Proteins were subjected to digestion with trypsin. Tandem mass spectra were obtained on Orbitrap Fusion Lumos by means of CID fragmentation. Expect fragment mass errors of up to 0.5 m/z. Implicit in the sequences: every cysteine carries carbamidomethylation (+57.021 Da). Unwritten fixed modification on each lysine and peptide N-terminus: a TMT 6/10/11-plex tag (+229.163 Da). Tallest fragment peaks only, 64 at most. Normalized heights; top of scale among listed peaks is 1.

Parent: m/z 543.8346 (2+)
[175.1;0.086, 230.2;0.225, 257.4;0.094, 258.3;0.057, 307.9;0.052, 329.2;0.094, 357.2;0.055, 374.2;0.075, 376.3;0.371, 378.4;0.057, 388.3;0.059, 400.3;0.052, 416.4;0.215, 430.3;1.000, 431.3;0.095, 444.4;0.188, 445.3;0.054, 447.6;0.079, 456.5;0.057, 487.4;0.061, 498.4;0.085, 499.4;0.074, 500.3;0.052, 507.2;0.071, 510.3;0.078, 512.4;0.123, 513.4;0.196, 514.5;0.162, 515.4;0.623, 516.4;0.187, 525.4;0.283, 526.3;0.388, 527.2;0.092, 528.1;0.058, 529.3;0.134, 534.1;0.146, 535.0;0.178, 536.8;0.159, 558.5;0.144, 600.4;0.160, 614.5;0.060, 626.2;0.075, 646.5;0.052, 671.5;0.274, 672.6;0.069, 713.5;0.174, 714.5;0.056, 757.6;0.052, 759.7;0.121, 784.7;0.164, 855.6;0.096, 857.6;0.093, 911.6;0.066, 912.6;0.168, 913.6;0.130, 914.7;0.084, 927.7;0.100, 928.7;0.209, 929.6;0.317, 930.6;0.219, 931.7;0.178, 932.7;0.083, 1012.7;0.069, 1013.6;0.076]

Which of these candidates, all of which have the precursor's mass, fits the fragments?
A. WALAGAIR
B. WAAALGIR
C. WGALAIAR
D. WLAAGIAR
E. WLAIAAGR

E fits best.

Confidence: confident
Identified fragments: 175.1 [y1]; 374.2 [y4]; 487.4 [y5]; 558.5 [y6]; 671.5 [y7]; 416.4 [b1]; 529.3 [b2]; 600.4 [b3]; 713.5 [b4]; 784.7 [b5]; 855.6 [b6]; 912.6 [b7]; 357.2 [y4-NH3]; 388.3 [a1]; 535.0 [precursor-H2O 2+]; 672.6 [y7 iso1]; 714.5 [b4 iso1]